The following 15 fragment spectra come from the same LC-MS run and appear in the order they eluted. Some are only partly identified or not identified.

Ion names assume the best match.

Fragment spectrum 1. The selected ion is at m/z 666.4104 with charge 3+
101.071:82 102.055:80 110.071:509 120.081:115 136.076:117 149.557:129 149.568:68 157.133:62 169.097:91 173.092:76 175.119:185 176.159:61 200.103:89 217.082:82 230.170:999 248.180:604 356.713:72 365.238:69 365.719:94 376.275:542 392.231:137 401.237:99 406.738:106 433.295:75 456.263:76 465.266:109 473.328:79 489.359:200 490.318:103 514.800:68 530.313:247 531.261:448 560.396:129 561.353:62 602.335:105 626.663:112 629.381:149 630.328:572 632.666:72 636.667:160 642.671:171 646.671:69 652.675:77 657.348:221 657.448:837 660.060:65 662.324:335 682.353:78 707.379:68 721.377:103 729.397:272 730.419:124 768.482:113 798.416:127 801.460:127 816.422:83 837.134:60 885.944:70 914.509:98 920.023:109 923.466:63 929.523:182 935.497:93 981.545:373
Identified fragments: 376.275 (y1); 489.359 (y2); 560.396 (y3); 657.448 (y4); 530.313 (b3); 629.381 (b4); 365.719 (b5²⁺); 801.460 (b6); 401.237 (b6²⁺); 929.523 (b7); 465.266 (b7²⁺); 514.800 (b8²⁺); 768.482 (y5-NH3); 356.713 (b5-H2O²⁺); 392.231 (b6-H2O²⁺); 456.263 (b7-H2O²⁺); 101.071 (Imm-Q); 230.170 (cleaved tag)
Shortlist: {"K[TMT6plex]GDVTAQVALQPALK[TMT6plex]": "very likely", "[TMT6plex]-KGDVTAQVALQPALK[TMT6plex]": "long shot"}
The site of the modification is ambiguous.
PTMs: a TMT 6/10/11-plex tag on K1 and a TMT 6/10/11-plex tag on K15 | Intensity explained: 38%

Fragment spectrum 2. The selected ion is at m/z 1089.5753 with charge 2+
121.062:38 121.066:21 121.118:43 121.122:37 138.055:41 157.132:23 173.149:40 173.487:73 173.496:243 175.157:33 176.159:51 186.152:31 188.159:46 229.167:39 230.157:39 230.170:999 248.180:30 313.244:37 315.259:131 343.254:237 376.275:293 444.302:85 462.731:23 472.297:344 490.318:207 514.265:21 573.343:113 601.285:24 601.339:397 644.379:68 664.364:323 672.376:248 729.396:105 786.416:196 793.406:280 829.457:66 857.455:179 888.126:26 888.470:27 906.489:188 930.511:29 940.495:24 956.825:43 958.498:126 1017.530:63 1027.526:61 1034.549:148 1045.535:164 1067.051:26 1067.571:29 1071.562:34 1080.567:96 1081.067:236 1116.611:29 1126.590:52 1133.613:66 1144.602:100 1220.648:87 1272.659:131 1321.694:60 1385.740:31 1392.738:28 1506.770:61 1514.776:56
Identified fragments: 376.275 (y1); 490.318 (y2); 1321.694 (y9); 1392.738 (y10); 1506.770 (y12); 343.254 (b1); 472.297 (b2); 601.339 (b3); 672.376 (b4); 729.396 (b5); 786.416 (b6); 857.455 (b7); 315.259 (a1); 444.302 (a2); 573.343 (a3); 644.379 (a4); 829.457 (a7); 1080.567 (p-H2O²⁺); 1081.067 (p-NH3²⁺); 230.170 (cleaved tag)
Shortlist: {"[TMT6plex]-LEEAGGASSVQIE[Carbamidomethyl]MNK[TMT6plex]": "toss-up", "[TMT6plex]-LEEAGGASSVQIEM[Carbamidomethyl]NK[TMT6plex]": "long shot"}
The site of the modification is ambiguous.

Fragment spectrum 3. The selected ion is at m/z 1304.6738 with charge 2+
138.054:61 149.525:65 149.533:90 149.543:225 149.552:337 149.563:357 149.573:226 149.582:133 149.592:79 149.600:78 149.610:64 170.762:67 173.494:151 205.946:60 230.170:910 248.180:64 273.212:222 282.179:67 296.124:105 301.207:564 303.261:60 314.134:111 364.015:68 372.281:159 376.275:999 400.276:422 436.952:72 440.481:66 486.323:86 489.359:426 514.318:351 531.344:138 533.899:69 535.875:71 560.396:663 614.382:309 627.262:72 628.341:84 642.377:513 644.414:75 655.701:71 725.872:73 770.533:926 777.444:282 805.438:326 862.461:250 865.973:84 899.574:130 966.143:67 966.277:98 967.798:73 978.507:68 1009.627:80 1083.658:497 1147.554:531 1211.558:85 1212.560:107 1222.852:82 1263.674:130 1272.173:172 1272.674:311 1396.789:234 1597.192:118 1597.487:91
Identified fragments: 376.275 (y1); 489.359 (y2); 560.396 (y3); 770.533 (y5); 899.574 (y6); 1083.658 (y8); 1396.789 (y11); 301.207 (b1); 400.276 (b2); 514.318 (b3); 642.377 (b4); 805.438 (b5); 862.461 (b6); 1211.558 (b9); 1147.554 (b9-CH4SO); 273.212 (a1); 372.281 (a2); 486.323 (a3); 614.382 (a4); 777.444 (a5); 1272.173 (p-CH4SO²⁺); 282.179 (internal PIA); 296.124 (internal PSE-H2O); 314.134 (internal PSE); 627.262 (internal PSEPSE); 230.170 (cleaved tag); 1212.560 (b9 isotope); 1272.674 (p-CH4SO²⁺ isotope)
Shortlist: {"[TMT6plex]-AVNQYGM[Oxidation]SDPSEPSEPIALK[TMT6plex] with an M+1 precursor": "near certain"}
PTMs: a TMT 6/10/11-plex tag on the N-terminus, oxidation on M7 and a TMT 6/10/11-plex tag on K20 | Intensity explained: 72%

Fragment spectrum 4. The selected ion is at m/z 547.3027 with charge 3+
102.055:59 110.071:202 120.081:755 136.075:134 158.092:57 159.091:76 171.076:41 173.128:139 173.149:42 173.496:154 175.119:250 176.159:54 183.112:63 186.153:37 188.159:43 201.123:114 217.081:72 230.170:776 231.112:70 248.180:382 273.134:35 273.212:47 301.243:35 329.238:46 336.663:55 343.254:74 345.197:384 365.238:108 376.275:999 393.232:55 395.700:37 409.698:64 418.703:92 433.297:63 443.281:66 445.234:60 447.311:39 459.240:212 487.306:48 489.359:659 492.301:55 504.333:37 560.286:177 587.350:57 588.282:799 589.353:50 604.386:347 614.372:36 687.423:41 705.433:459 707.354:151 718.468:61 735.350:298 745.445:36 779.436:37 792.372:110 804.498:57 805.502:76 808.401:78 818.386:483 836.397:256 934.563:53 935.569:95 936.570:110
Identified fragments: 376.275 (y1); 489.359 (y2); 604.386 (y3); 705.433 (y4); 804.498 (y5); 345.197 (b1); 459.240 (b2); 588.282 (b3); 735.350 (b4); 836.397 (b5); 687.423 (y4-H2O); 818.386 (b5-H2O); 560.286 (a3); 707.354 (a4); 808.401 (a5); 173.128 (internal TV-CO); 183.112 (internal TV-H2O); 201.123 (internal TV); 217.081 (internal TD); 102.055 (Imm-E); 120.081 (Imm-F); 230.170 (cleaved tag)
Shortlist: {"[TMT6plex]-N[Deamidated]NEFTVTDLK[TMT6plex]": "near certain"}
PTMs: a TMT 6/10/11-plex tag on the N-terminus, deamidation on N1 and a TMT 6/10/11-plex tag on K10 | Intensity explained: 69%

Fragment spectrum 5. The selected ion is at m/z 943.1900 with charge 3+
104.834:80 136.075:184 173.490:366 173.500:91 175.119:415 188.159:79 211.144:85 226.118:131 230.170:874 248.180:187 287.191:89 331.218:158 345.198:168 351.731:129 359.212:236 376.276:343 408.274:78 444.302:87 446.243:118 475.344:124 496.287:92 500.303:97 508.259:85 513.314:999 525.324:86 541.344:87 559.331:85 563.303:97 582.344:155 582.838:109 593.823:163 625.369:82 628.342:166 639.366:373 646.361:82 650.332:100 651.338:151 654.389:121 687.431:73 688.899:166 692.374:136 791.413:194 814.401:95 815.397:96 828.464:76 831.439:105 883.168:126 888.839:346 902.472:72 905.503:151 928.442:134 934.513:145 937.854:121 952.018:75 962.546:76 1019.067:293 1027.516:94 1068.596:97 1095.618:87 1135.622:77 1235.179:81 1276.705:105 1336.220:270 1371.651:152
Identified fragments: 692.374 (y6); 1235.179 (y25²⁺); 359.212 (b1); 446.243 (b2); 559.331 (b3); 646.361 (b4); 831.439 (b6); 902.472 (b7); 593.823 (b10²⁺); 905.503 (b17²⁺); 1019.067 (b19²⁺); 1068.596 (b20²⁺); 331.218 (a1); 136.075 (Imm-Y); 230.170 (cleaved tag)
Shortlist: {"[TMT6plex]-ESLSGQAAGRPLVASVGLNVPASVRY": "very likely"}
PTMs: a TMT 6/10/11-plex tag on the N-terminus | Intensity explained: 27%

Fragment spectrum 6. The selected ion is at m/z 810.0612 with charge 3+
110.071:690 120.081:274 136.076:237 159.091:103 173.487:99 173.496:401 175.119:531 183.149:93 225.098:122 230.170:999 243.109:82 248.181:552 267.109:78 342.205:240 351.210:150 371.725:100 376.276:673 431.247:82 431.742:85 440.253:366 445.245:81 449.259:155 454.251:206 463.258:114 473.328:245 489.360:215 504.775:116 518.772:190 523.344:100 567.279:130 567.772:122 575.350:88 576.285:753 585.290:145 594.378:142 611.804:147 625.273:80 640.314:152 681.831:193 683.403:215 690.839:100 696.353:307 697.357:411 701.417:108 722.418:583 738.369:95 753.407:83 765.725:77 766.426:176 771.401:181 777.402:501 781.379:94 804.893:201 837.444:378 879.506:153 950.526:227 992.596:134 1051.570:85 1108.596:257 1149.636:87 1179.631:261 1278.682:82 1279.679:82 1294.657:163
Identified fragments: 175.119 (y1); 575.350 (y5); 722.418 (y6); 837.444 (y7); 950.526 (y8); 1051.570 (y9); 1108.596 (y10); 1179.631 (y11); 1294.657 (y12); 701.417 (b4); 351.210 (b4²⁺); 625.273 (b8²⁺); 683.403 (b4-H2O); 342.205 (b4-H2O²⁺); 454.251 (b6-H3PO4²⁺); 518.772 (b7-H3PO4²⁺); 576.285 (b8-H3PO4²⁺); 611.804 (b9-H3PO4²⁺); 640.314 (b10-H3PO4²⁺); 690.839 (b11-H3PO4²⁺); 804.893 (b13-H3PO4²⁺); 777.402 (p-H3PO4³⁺); 267.109 (internal HE); 110.071 (Imm-H); 120.081 (Imm-F); 230.170 (cleaved tag)
Shortlist: {"[TMT6plex]-RISDS[Phospho]HEDAGTLDFSSLLR": "toss-up", "[TMT6plex]-RIS[Phospho]DSHEDAGTLDFSSLLR": "toss-up"}
The site of the modification is ambiguous.

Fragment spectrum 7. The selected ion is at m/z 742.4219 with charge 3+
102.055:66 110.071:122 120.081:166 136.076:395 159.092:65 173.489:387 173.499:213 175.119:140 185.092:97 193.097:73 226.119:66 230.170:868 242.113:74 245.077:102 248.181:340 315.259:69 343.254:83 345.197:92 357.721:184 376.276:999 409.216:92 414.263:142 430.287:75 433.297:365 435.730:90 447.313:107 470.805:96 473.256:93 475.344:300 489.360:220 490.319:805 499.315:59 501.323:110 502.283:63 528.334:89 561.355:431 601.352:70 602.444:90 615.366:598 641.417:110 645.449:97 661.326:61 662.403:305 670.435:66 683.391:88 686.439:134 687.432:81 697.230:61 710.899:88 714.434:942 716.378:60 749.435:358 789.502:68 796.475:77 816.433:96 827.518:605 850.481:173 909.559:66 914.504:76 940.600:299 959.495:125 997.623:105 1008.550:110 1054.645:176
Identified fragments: 376.276 (y1); 433.297 (y2); 490.319 (y3); 561.355 (y4); 662.403 (y5); 749.435 (y6); 850.481 (y7); 1008.550 (y9); 430.287 (b2); 501.323 (b3); 615.366 (b4); 714.434 (b5); 827.518 (b6); 940.600 (b7); 997.623 (b8); 1054.645 (b9); 686.439 (a5); 136.076 (Imm-Y); 230.170 (cleaved tag)
Shortlist: {"[TMT6plex]-SLANVILGGYGTTSTAGGK[TMT6plex]": "near certain"}
PTMs: a TMT 6/10/11-plex tag on the N-terminus and a TMT 6/10/11-plex tag on K19 | Intensity explained: 61%

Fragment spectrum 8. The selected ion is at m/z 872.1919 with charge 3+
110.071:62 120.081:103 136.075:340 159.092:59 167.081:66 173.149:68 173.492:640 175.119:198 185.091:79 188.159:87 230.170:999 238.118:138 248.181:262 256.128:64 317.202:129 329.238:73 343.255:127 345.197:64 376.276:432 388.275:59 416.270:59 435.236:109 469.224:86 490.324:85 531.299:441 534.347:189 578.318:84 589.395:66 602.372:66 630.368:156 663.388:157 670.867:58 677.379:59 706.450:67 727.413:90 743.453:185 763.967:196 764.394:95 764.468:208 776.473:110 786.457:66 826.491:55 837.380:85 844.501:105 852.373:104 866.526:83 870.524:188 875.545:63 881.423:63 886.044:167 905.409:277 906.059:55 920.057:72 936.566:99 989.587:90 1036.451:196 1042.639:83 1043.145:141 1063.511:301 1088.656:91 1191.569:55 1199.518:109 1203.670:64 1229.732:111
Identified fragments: 376.276 (y1); 534.347 (y3); 663.388 (y4); 776.473 (y5); 875.545 (y6); 989.587 (y7); 1088.656 (y8); 886.044 (y12²⁺); 936.566 (y13²⁺); 1042.639 (y15²⁺); 317.202 (b1); 416.270 (b2); 531.299 (b3); 630.368 (b4); 743.453 (b5); 844.501 (b6); 706.450 (b9²⁺); 763.967 (b10²⁺); 870.524 (b12²⁺); 920.057 (b13²⁺); 826.491 (b6-H2O); 388.275 (a2); 602.372 (a4); 866.526 (p-NH3³⁺); 230.170 (cleaved tag); 764.468 (b10²⁺ isotope); 1043.145 (y15²⁺ isotope)
Shortlist: {"[TMT6plex]-SVDVITPLK[TMT6plex]DVNVIEGTK[TMT6plex]": "near certain"}
PTMs: a TMT 6/10/11-plex tag on the N-terminus, a TMT 6/10/11-plex tag on K9 and a TMT 6/10/11-plex tag on K18 | Intensity explained: 50%

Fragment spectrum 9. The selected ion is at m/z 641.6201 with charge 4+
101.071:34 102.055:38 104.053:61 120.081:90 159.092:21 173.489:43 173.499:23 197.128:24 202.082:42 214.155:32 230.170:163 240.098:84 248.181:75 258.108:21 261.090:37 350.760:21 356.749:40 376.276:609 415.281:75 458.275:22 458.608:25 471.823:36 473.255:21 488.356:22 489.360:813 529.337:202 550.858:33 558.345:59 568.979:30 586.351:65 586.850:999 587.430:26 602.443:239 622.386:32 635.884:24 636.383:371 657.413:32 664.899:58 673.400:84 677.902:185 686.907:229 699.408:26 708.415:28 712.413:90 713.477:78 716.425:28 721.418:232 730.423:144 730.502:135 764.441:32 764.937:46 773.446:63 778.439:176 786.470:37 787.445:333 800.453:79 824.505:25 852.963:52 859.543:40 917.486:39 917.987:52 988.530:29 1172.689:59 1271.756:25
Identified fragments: 376.276 (y1); 489.360 (y2); 602.443 (y3); 730.502 (y4); 859.543 (y5); 587.430 (b1); 350.760 (b2²⁺); 415.281 (b3²⁺); 471.823 (b4²⁺); 529.337 (b5²⁺); 1172.689 (b6); 586.850 (b6²⁺); 1271.756 (b7); 636.383 (b7²⁺); 686.907 (b8²⁺); 730.423 (b9²⁺); 787.445 (b10²⁺); 852.963 (b11²⁺); 917.486 (b12²⁺); 713.477 (y4-NH3); 677.902 (b8-H2O²⁺); 721.418 (b9-H2O²⁺); 778.439 (b10-H2O²⁺); 202.082 (internal SN); 240.098 (internal EQ-H2O); 258.108 (internal EQ); 261.090 (internal ME); 101.071 (Imm-Q); 102.055 (Imm-E); 104.053 (Imm-M); 230.170 (cleaved tag); 917.987 (b12²⁺ isotope)
Shortlist: {"[TMT6plex]-K[TMT6plex]LELDDVTSNMEQIIK[TMT6plex]": "near certain"}
PTMs: a TMT 6/10/11-plex tag on the N-terminus, a TMT 6/10/11-plex tag on K1 and a TMT 6/10/11-plex tag on K16 | Intensity explained: 81%

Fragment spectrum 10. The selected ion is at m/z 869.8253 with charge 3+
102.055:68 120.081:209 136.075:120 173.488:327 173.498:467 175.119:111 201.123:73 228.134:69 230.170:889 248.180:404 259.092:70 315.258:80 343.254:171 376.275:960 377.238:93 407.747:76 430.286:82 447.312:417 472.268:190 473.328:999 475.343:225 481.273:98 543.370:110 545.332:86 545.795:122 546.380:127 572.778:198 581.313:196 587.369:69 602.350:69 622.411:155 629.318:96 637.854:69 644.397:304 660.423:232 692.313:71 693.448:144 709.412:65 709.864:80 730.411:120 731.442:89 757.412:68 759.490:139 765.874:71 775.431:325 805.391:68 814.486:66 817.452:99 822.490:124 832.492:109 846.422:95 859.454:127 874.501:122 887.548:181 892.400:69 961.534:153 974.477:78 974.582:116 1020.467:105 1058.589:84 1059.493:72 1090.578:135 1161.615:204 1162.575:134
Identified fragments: 376.275 (y1); 447.312 (y2); 546.380 (y3); 660.423 (y4); 759.490 (y5); 887.548 (y7); 974.582 (y8); 430.286 (b2); 543.370 (b3); 731.442 (b5); 832.492 (b6); 961.534 (b7); 1090.578 (b8); 1161.615 (b9); 814.486 (b6-H2O); 228.134 (internal GAV); 102.055 (Imm-E); 230.170 (cleaved tag)
Shortlist: {"[TMT6plex]-TVLTSTEEALSTGLSGAVNVAK[TMT6plex] with an M+1 precursor": "near certain"}
PTMs: a TMT 6/10/11-plex tag on the N-terminus and a TMT 6/10/11-plex tag on K22 | Intensity explained: 37%

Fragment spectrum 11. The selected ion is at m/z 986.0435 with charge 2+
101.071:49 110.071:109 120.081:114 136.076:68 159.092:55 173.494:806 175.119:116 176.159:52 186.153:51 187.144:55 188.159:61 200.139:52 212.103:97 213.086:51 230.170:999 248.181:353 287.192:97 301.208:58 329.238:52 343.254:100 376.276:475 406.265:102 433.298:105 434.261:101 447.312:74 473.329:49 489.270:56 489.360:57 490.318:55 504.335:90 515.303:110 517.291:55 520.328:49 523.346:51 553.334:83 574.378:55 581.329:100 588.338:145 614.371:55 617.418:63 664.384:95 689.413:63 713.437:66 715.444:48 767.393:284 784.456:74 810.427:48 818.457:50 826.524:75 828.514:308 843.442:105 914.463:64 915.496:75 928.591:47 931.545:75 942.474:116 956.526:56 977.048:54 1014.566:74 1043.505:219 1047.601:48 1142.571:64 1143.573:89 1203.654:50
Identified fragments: 376.276 (y1); 504.335 (y2); 617.418 (y3); 828.514 (y5); 287.192 (b1); 434.261 (b2); 581.329 (b3); 767.393 (b5); 914.463 (b6); 1043.505 (b7); 1142.571 (b8); 406.265 (a2); 553.334 (a3); 101.071 (Imm-Q); 120.081 (Imm-F); 230.170 (cleaved tag); 1143.573 (b8 isotope)
Shortlist: {"[TMT6plex]-GFFADFEVPNLQK[TMT6plex] with an M+1 precursor": "near certain"}
PTMs: a TMT 6/10/11-plex tag on the N-terminus and a TMT 6/10/11-plex tag on K13 | Intensity explained: 44%

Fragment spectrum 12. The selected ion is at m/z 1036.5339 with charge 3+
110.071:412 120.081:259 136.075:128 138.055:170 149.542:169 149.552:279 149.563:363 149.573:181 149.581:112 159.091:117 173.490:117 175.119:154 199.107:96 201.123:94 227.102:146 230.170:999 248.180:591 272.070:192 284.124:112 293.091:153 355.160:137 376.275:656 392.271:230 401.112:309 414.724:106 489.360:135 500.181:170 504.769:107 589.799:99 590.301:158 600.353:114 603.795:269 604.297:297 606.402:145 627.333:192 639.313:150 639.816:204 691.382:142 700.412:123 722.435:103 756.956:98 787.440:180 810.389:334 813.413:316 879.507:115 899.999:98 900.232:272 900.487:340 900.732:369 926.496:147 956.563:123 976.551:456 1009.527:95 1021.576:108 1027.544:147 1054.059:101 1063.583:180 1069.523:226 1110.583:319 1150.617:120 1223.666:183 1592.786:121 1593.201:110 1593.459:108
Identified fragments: nothing assigned
Shortlist: not identified

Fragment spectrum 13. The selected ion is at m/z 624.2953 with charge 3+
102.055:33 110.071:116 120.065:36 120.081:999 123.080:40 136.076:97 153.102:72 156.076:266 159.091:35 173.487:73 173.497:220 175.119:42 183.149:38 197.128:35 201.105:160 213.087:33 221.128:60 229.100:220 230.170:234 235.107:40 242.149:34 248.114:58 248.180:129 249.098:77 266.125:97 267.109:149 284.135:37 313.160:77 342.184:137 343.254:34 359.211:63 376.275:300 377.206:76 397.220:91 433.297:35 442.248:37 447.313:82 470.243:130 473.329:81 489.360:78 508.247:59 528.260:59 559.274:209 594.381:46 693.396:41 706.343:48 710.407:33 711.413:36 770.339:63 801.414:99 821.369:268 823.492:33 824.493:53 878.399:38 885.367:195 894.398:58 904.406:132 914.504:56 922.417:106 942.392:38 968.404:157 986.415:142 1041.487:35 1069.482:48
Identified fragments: 156.076 (y1); 284.135 (y2); 397.220 (y3); 528.260 (y4); 313.160 (y5²⁺); 377.206 (b1); 508.247 (b2); 770.339 (b4); 885.367 (b5); 986.415 (b6); 266.125 (y2-H2O); 267.109 (y2-NH3); 559.274 (b3-CH4SO); 706.343 (b4-CH4SO); 821.369 (b5-CH4SO); 922.417 (b6-CH4SO); 968.404 (b6-H2O); 1069.482 (b7-CH4SO); 342.184 (internal LPM); 470.243 (internal PMLQ); 110.071 (Imm-H); 120.081 (Imm-F); 230.170 (cleaved tag)
Shortlist: {"[TMT6plex]-M[Oxidation]MDFDTFLPMLQH": "very likely", "[TMT6plex]-MM[Oxidation]DFDTFLPMLQH": "long shot"}
The site of the modification is ambiguous.
PTMs: a TMT 6/10/11-plex tag on the N-terminus and oxidation on M1 | Intensity explained: 56%

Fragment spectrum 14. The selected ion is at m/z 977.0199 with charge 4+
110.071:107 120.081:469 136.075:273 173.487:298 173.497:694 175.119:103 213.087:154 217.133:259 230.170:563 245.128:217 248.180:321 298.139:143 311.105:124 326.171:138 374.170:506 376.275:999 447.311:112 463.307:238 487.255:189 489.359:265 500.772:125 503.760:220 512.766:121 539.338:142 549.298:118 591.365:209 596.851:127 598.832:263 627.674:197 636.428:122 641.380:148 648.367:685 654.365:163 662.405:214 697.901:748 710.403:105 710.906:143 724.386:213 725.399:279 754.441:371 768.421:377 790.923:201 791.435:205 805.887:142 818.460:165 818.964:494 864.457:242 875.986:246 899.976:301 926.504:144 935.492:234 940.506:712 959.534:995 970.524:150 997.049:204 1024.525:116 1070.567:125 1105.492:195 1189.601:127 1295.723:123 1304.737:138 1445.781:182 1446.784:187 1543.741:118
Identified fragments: 376.275 (y1); 463.307 (y2); 591.365 (y3); 662.405 (y4); 959.534 (y7); 1445.781 (y11); 500.772 (b7²⁺); 549.298 (b8²⁺); 598.832 (b9²⁺); 1295.723 (b10); 648.367 (b10²⁺); 697.901 (b11²⁺); 754.441 (b12²⁺); 818.964 (b13²⁺); 875.986 (b14²⁺); 940.506 (b15²⁺); 997.049 (b16²⁺); 1070.567 (b17²⁺); 217.133 (internal PF-CO); 245.128 (internal PF); 298.139 (internal PAE); 311.105 (internal M[Oxidation]Y); 374.170 (internal PFE); 487.255 (internal PFEL); 120.081 (Imm-F); 136.075 (Imm-Y); 230.170 (cleaved tag); 1446.784 (y11 isotope)
Shortlist: {"[TMT6plex]-SAIRDNNPVVVLENELM[Oxidation]YGVPFELPAEAQSK[TMT6plex] with an M+1 precursor": "near certain"}
PTMs: a TMT 6/10/11-plex tag on the N-terminus, oxidation on M17 and a TMT 6/10/11-plex tag on K31 | Intensity explained: 59%

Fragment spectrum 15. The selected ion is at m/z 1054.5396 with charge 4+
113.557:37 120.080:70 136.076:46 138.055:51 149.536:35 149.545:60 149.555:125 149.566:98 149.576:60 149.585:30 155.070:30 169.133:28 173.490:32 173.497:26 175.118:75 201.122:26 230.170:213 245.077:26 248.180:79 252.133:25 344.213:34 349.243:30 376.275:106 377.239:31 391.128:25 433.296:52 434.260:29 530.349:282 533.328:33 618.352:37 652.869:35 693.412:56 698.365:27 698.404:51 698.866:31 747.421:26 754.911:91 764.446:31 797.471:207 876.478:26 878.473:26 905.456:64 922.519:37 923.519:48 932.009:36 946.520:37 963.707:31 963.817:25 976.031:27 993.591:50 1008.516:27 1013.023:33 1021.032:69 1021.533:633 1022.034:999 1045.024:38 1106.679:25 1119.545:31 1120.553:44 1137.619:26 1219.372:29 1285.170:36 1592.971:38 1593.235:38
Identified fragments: 376.275 (y1); 433.296 (y2); 530.349 (y3); 693.412 (y4); 764.446 (y5); 1008.516 (y7); 344.213 (b1); 698.404 (b5); 797.471 (b6); 993.591 (b8); 1106.679 (b9); 747.421 (y5-NH3); 391.128 (internal TC[Carbamidomethyl]E); 136.076 (Imm-Y); 230.170 (cleaved tag)
Shortlist: {"[TMT6plex]-NPSGLVPVLENSQGQLIYESAITC[Carbamidomethyl]EYLDEAYPGK[TMT6plex] with an M+2 precursor": "very likely"}
PTMs: a TMT 6/10/11-plex tag on the N-terminus, carbamidomethylation on C24 and a TMT 6/10/11-plex tag on K34 | Intensity explained: 25%

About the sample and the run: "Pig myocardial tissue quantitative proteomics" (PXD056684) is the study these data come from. Taxonomy: Sus scrofa domesticus. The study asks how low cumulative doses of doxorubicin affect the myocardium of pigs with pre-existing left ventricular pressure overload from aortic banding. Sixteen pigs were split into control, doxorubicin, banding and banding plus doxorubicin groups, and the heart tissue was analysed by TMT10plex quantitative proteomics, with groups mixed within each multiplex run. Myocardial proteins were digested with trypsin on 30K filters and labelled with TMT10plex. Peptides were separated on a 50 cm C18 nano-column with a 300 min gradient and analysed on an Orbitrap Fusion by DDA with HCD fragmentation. Recorded for this sample: strain: Large White; material: myocardial tissue. Digestion was done with trypsin. Spectra from Orbitrap Fusion, fragmentation method HCD.